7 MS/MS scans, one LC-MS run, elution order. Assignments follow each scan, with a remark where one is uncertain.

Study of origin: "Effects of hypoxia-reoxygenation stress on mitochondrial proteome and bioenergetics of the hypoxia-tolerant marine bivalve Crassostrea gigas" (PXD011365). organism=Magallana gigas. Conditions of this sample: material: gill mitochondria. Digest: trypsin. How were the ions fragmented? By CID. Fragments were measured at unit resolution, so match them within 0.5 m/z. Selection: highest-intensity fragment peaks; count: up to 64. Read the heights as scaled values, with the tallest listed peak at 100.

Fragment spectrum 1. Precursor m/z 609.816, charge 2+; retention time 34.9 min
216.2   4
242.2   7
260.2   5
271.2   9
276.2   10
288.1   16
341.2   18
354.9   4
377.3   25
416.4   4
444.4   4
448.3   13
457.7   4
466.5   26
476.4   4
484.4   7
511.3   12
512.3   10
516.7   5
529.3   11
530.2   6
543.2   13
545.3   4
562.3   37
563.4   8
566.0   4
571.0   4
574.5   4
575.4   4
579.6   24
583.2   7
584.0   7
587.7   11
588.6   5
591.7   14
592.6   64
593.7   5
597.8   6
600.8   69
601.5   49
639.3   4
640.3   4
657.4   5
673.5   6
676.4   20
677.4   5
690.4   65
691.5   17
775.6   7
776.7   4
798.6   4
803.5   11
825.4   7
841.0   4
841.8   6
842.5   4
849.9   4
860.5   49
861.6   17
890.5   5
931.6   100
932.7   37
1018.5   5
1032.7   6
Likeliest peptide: WTAGLQNATTR, 99%
Matched peaks:
216.2   4 [?]
242.2   7 [?]
260.2   5 [a2]
271.2   9 [?]
276.2   10 [y2]
288.1   16 [b2]
341.2   18 [b3-H2O]
354.9   4 [?]
377.3   25 [y3]
416.4   4 [b4]
444.4   4 [?]
448.3   13 [y4]
457.7   4 [?]
466.5   26 [y9++]
476.4   4 [?]
484.4   7 [?]
511.3   12 [b5-H2O]
512.3   10 [?]
516.7   5 [?]
529.3   11 [b5]
530.2   6 [?]
543.2   13 [?]
545.3   4 [y5-NH3]
562.3   37 [y5]
563.4   8 [y5 isotope]
566.0   4 [?]
571.0   4 [?]
574.5   4 [?]
575.4   4 [?]
579.6   24 [?]
583.2   7 [?]
584.0   7 [?]
587.7   11 [?]
588.6   5 [?]
591.7   14 [?]
592.6   64 [?]
593.7   5 [?]
597.8   6 [?]
600.8   69 [prec-H2O++]
601.5   49 [?]
639.3   4 [b6-H2O]
640.3   4 [?]
657.4   5 [b6]
673.5   6 [?]
676.4   20 [?]
677.4   5 [?]
690.4   65 [y6]
691.5   17 [y6 isotope]
775.6   7 [?]
776.7   4 [?]
798.6   4 [?]
803.5   11 [y7]
825.4   7 [b8-NH3]
841.0   4 [?]
841.8   6 [?]
842.5   4 [?]
849.9   4 [?]
860.5   49 [y8]
861.6   17 [y8 isotope]
890.5   5 [?]
931.6   100 [y9]
932.7   37 [y9 isotope]
1018.5   5 [?]
1032.7   6 [y10]

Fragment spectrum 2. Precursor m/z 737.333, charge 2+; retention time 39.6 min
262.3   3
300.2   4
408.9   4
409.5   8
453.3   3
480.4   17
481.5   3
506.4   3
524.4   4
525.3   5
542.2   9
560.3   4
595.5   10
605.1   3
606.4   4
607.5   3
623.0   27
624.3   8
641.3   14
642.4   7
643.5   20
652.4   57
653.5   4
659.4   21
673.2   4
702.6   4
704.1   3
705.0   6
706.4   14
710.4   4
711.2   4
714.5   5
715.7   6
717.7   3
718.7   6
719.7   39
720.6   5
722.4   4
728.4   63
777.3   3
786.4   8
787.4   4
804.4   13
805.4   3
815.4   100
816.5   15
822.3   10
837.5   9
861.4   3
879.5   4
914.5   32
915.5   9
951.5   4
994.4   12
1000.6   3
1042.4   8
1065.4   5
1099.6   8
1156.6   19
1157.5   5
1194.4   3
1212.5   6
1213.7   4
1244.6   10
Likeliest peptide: unknown

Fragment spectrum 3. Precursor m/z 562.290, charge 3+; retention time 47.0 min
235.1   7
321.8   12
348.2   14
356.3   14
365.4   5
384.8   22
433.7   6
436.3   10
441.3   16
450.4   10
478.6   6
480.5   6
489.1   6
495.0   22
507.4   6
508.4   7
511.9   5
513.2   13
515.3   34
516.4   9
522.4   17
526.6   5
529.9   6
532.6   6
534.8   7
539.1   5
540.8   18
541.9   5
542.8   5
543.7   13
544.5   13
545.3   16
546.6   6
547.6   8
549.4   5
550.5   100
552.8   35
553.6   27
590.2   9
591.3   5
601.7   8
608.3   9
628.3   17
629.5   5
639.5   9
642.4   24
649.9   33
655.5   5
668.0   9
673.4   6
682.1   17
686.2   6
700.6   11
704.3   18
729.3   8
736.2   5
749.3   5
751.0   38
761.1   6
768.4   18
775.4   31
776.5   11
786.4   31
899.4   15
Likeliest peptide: GTLHVYDIGSPPDSVK, 90%
Matched peaks:
235.1   7 [?]
321.8   12 [y6++]
348.2   14 [?]
356.3   14 [?]
365.4   5 [?]
384.8   22 [y8-H2O++ or b7-H2O++]
433.7   6 [?]
436.3   10 [?]
441.3   16 [b8-H2O++ or y9-H2O++]
450.4   10 [y9++ or b8++]
478.6   6 [?]
480.5   6 [?]
489.1   6 [?]
495.0   22 [?]
507.4   6 [?]
508.4   7 [?]
511.9   5 [?]
513.2   13 [b10-H2O++]
515.3   34 [?]
516.4   9 [?]
522.4   17 [b10++]
526.6   5 [?]
529.9   6 [?]
532.6   6 [?]
534.8   7 [?]
539.1   5 [?]
540.8   18 [?]
541.9   5 [?]
542.8   5 [?]
543.7   13 [?]
544.5   13 [?]
545.3   16 [y5]
546.6   6 [?]
547.6   8 [?]
549.4   5 [?]
550.5   100 [?]
552.8   35 [?]
553.6   27 [?]
590.2   9 [?]
591.3   5 [?]
601.7   8 [?]
608.3   9 [?]
628.3   17 [?]
629.5   5 [?]
639.5   9 [?]
642.4   24 [y6]
649.9   33 [?]
655.5   5 [?]
668.0   9 [b13-H2O++]
673.4   6 [?]
682.1   17 [?]
686.2   6 [?]
700.6   11 [?]
704.3   18 [?]
729.3   8 [y7]
736.2   5 [?]
749.3   5 [?]
751.0   38 [?]
761.1   6 [?]
768.4   18 [b7-H2O or y8-H2O]
775.4   31 [?]
776.5   11 [?]
786.4   31 [y8 or b7]
899.4   15 [b8 or y9]

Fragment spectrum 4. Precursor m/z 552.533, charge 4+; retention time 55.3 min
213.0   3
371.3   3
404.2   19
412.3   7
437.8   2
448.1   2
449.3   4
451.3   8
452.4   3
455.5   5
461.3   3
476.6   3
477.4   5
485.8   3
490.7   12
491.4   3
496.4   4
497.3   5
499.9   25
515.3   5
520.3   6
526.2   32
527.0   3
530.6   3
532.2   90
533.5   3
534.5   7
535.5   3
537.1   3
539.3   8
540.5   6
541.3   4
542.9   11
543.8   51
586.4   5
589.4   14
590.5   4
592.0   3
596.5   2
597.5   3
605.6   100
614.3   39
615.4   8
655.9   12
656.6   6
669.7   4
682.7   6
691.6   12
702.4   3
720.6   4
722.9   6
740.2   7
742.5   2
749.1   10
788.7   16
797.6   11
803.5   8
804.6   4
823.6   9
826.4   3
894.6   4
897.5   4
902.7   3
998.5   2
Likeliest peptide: HSILYPDATPEQIHELTSR, 99%
Matched peaks:
213.0   3 [?]
371.3   3 [?]
404.2   19 [y10+++]
412.3   7 [?]
437.8   2 [?]
448.1   2 [?]
449.3   4 [?]
451.3   8 [b4]
452.4   3 [b4 isotope]
455.5   5 [?]
461.3   3 [?]
476.6   3 [?]
477.4   5 [?]
485.8   3 [?]
490.7   12 [b9-H2O++]
491.4   3 [?]
496.4   4 [?]
497.3   5 [?]
499.9   25 [b9++ or y13+++]
515.3   5 [?]
520.3   6 [?]
526.2   32 [y14-H2O+++]
527.0   3 [?]
530.6   3 [?]
532.2   90 [y14+++]
533.5   3 [?]
534.5   7 [?]
535.5   3 [?]
537.1   3 [?]
539.3   8 [?]
540.5   6 [?]
541.3   4 [?]
542.9   11 [?]
543.8   51 [?]
586.4   5 [?]
589.4   14 [?]
590.5   4 [?]
592.0   3 [?]
596.5   2 [?]
597.5   3 [?]
605.6   100 [y10++ or y5]
614.3   39 [b5]
615.4   8 [b5 isotope]
655.9   12 [y11++]
656.6   6 [?]
669.7   4 [?]
682.7   6 [?]
691.6   12 [y12++]
702.4   3 [?]
720.6   4 [?]
722.9   6 [?]
740.2   7 [?]
742.5   2 [y6]
749.1   10 [y13++]
788.7   16 [y14-H2O++]
797.6   11 [y14++]
803.5   8 [?]
804.6   4 [?]
823.6   9 [?]
826.4   3 [b7]
894.6   4 [?]
897.5   4 [b8]
902.7   3 [?]
998.5   2 [b9]

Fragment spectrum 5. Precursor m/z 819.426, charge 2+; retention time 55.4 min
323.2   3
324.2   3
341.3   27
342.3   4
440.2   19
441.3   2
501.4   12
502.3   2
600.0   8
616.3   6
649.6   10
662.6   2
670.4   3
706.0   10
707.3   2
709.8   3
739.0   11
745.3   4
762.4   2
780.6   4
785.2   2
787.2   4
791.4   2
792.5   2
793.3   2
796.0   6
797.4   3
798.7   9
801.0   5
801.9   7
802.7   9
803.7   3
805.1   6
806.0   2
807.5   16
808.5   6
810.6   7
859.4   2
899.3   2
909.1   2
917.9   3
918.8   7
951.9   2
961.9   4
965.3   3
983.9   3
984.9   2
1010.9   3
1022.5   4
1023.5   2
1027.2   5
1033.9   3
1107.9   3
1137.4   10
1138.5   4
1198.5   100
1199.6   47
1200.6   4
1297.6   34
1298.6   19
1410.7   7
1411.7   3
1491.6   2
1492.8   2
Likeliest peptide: NLIVPENLEDPEQK, 99%
Matched peaks:
323.2   3 [b3-H2O]
324.2   3 [?]
341.3   27 [b3]
342.3   4 [?]
440.2   19 [b4]
441.3   2 [b4 isotope]
501.4   12 [y4]
502.3   2 [y4 isotope]
600.0   8 [?]
616.3   6 [y5]
649.6   10 [y11++]
662.6   2 [?]
670.4   3 [?]
706.0   10 [y12++]
707.3   2 [?]
709.8   3 [?]
739.0   11 [?]
745.3   4 [y6]
762.4   2 [?]
780.6   4 [?]
785.2   2 [?]
787.2   4 [?]
791.4   2 [?]
792.5   2 [?]
793.3   2 [?]
796.0   6 [?]
797.4   3 [?]
798.7   9 [?]
801.0   5 [?]
801.9   7 [?]
802.7   9 [?]
803.7   3 [?]
805.1   6 [?]
806.0   2 [?]
807.5   16 [?]
808.5   6 [?]
810.6   7 [prec-H2O++]
859.4   2 [?]
899.3   2 [?]
909.1   2 [?]
917.9   3 [?]
918.8   7 [?]
951.9   2 [?]
961.9   4 [?]
965.3   3 [?]
983.9   3 [?]
984.9   2 [?]
1010.9   3 [?]
1022.5   4 [b9]
1023.5   2 [b9 isotope]
1027.2   5 [?]
1033.9   3 [?]
1107.9   3 [?]
1137.4   10 [b10]
1138.5   4 [b10 isotope]
1198.5   100 [y10]
1199.6   47 [y10 isotope]
1200.6   4 [?]
1297.6   34 [y11]
1298.6   19 [y11 isotope]
1410.7   7 [y12]
1411.7   3 [y12 isotope]
1491.6   2 [b13]
1492.8   2 [?]

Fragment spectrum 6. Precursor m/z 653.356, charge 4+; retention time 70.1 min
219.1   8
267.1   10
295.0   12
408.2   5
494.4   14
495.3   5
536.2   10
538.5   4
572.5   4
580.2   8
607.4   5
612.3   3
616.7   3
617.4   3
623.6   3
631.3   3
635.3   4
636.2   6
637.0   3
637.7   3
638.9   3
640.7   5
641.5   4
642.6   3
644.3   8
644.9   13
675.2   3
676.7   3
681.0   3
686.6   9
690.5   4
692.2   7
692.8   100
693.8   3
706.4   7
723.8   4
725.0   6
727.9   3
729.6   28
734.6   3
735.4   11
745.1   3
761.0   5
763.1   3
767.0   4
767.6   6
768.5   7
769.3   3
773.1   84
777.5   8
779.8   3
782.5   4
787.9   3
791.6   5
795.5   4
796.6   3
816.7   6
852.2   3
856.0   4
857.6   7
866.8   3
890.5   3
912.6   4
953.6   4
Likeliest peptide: YMLQPAKDQSTDGATLLAVLPIHK, 99%
Matched peaks:
219.1   8 [?]
267.1   10 [a2 or y2-NH3]
295.0   12 [b2]
408.2   5 [b3]
494.4   14 [y4]
495.3   5 [y4 isotope]
536.2   10 [b4]
538.5   4 [?]
572.5   4 [?]
580.2   8 [?]
607.4   5 [y5]
612.3   3 [?]
616.7   3 [?]
617.4   3 [?]
623.6   3 [?]
631.3   3 [?]
635.3   4 [?]
636.2   6 [?]
637.0   3 [?]
637.7   3 [?]
638.9   3 [?]
640.7   5 [?]
641.5   4 [?]
642.6   3 [?]
644.3   8 [?]
644.9   13 [?]
675.2   3 [?]
676.7   3 [?]
681.0   3 [?]
686.6   9 [?]
690.5   4 [?]
692.2   7 [?]
692.8   100 [y20+++]
693.8   3 [?]
706.4   7 [y6]
723.8   4 [?]
725.0   6 [y14++]
727.9   3 [?]
729.6   28 [?]
734.6   3 [?]
735.4   11 [y21+++]
745.1   3 [?]
761.0   5 [?]
763.1   3 [?]
767.0   4 [?]
767.6   6 [?]
768.5   7 [y15++]
769.3   3 [?]
773.1   84 [y22+++]
777.5   8 [y7]
779.8   3 [?]
782.5   4 [?]
787.9   3 [?]
791.6   5 [?]
795.5   4 [?]
796.6   3 [?]
816.7   6 [?]
852.2   3 [?]
856.0   4 [?]
857.6   7 [?]
866.8   3 [?]
890.5   3 [?]
912.6   4 [?]
953.6   4 [?]

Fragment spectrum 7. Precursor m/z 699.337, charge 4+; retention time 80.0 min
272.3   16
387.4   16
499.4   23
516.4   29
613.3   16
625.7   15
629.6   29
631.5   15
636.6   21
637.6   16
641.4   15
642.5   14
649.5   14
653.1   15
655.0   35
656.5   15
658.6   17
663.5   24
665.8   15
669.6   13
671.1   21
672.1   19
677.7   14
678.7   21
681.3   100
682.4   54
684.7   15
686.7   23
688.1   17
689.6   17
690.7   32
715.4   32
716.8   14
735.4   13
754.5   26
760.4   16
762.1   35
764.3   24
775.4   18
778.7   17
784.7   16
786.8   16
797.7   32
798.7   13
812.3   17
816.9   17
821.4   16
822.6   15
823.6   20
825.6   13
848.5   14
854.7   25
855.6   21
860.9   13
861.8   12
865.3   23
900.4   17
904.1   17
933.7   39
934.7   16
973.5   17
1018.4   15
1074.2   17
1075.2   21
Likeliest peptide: FVEPLETLDEVYEEIMDLLEDPR, 90%
Matched peaks:
272.3   16 [y2]
387.4   16 [y3]
499.4   23 [?]
516.4   29 [y4]
613.3   16 [?]
625.7   15 [?]
629.6   29 [y5]
631.5   15 [?]
636.6   21 [?]
637.6   16 [?]
641.4   15 [?]
642.5   14 [?]
649.5   14 [?]
653.1   15 [?]
655.0   35 [?]
656.5   15 [?]
658.6   17 [?]
663.5   24 [?]
665.8   15 [?]
669.6   13 [?]
671.1   21 [?]
672.1   19 [?]
677.7   14 [?]
678.7   21 [?]
681.3   100 [?]
682.4   54 [?]
684.7   15 [?]
686.7   23 [?]
688.1   17 [?]
689.6   17 [?]
690.7   32 [?]
715.4   32 [b6]
716.8   14 [?]
735.4   13 [?]
754.5   26 [?]
760.4   16 [?]
762.1   35 [y12++]
764.3   24 [?]
775.4   18 [?]
778.7   17 [?]
784.7   16 [?]
786.8   16 [?]
797.7   32 [?]
798.7   13 [?]
812.3   17 [?]
816.9   17 [?]
821.4   16 [?]
822.6   15 [?]
823.6   20 [?]
825.6   13 [?]
848.5   14 [?]
854.7   25 [?]
855.6   21 [?]
860.9   13 [?]
861.8   12 [?]
865.3   23 [?]
900.4   17 [?]
904.1   17 [b15++]
933.7   39 [y15++]
934.7   16 [?]
973.5   17 [?]
1018.4   15 [?]
1074.2   17 [?]
1075.2   21 [?]